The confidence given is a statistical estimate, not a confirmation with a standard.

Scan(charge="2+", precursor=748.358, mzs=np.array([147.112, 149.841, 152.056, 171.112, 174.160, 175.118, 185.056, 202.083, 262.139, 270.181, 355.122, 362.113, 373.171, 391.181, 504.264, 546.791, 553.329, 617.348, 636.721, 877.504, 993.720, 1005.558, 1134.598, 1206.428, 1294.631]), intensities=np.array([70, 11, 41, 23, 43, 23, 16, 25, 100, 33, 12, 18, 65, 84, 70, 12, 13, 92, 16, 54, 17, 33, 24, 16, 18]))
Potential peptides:
1. SNC(+57.02)EQFILIEDK: 70%
2. SNC(+57.02)EQFLLIEDK: 25%
I/L variants: identical fragment masses.
Neutral mass: 1494.701 Da
Ions assigned for the first candidate:
m/z 147.112: y1
m/z 262.139: y2
m/z 391.181: y3
m/z 504.264: y4
m/z 617.348: y5
m/z 877.504: y7
m/z 1005.558: y8
m/z 1134.598: y9
m/z 1294.631: y10
m/z 202.083: b2
m/z 362.113: b3
m/z 373.171: y3-18
m/z 185.056: b2-17

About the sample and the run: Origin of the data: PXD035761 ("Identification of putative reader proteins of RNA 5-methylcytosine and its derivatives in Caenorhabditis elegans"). Source species: Caenorhabditis elegans. Sample details: material: whole worm lysate, RNA bait pulldown; time: gravid adult; medium: NGM plates with E. coli HB101. Digestion was done with trypsin. The data come from Q Exactive. These are deconvoluted peaks, so an ion of higher charge, the precursor included, can appear at its 1+ m/z.